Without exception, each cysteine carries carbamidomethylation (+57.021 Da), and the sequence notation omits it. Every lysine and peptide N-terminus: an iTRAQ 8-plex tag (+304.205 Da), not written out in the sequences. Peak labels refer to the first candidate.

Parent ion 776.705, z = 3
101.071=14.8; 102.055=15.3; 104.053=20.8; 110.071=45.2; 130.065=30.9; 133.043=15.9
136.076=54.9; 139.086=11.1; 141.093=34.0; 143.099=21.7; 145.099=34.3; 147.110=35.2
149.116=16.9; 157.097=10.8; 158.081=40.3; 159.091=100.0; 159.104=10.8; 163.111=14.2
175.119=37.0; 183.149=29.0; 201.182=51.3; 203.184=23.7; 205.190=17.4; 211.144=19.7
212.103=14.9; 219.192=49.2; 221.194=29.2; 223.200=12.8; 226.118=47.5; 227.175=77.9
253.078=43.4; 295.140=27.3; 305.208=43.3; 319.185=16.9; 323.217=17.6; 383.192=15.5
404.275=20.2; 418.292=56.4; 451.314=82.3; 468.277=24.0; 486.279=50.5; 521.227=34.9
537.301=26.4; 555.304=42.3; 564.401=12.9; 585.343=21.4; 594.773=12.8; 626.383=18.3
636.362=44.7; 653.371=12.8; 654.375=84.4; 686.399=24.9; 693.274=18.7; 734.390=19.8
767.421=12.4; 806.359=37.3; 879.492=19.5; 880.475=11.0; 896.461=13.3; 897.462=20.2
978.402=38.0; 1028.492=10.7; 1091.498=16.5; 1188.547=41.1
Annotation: immonium Q = 101.071, immonium C(cam) = 133.043, immonium Y = 136.076, immonium W = 159.091, y1 = 175.119, internal-PLGD = 383.192, b1 = 468.277, y3 = 521.227, b2-H2O = 537.301, b2 = 555.304, y10++ = 594.773, a3 = 626.383, b3-H2O = 636.362, b3 = 654.375, y5 = 693.274, y6 = 806.359, b5 = 879.492, y8 = 978.402, y9 = 1091.498, y10 = 1188.547
Suggested sequence: YSVPQCTPLGDLGDWCR
Probability: 99%
Intensity explained: 36%; Precursor neutral mass: 2327.093 Da

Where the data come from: Organism of origin: Penaeus vannamei. Conditions of this sample: material: hepatopancreas; treatment: white spot syndrome virus infection; time: 12 h post infection. Protein digestion was performed with trypsin. Spectra were acquired on Q Exactive HF.